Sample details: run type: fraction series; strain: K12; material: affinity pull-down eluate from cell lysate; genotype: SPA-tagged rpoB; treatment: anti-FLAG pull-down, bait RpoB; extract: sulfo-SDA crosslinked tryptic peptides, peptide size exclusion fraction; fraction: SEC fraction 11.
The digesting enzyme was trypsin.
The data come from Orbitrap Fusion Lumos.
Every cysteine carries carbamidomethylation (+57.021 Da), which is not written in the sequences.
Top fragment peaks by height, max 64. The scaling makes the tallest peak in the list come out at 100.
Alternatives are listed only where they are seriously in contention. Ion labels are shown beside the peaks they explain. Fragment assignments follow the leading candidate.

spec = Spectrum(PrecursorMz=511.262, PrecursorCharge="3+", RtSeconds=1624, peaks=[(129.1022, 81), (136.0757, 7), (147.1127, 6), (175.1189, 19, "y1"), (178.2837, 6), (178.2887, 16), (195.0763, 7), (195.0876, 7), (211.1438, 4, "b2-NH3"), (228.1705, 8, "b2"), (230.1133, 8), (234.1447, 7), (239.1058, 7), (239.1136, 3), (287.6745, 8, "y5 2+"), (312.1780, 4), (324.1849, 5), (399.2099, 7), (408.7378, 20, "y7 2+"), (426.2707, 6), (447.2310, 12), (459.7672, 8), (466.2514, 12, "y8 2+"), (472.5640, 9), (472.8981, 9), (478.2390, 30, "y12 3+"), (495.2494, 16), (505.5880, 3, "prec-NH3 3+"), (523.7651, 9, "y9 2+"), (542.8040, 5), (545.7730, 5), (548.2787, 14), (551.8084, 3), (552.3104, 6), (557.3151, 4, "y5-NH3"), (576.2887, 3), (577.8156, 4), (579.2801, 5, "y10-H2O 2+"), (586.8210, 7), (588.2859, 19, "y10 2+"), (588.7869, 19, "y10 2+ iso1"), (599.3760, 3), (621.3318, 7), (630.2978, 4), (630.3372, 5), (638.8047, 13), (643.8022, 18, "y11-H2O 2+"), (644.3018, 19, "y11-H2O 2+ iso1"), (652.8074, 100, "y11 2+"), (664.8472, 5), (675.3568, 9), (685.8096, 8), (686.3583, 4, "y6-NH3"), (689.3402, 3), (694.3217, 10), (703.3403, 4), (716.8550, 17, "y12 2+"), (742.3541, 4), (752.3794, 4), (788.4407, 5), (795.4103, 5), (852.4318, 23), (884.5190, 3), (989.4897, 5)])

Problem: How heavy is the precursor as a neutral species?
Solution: Result 1530.764 Da; calc: (m/z − 1.00728) × 3.

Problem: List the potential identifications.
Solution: VKEEDDIEAATRR
Match probability: 0.99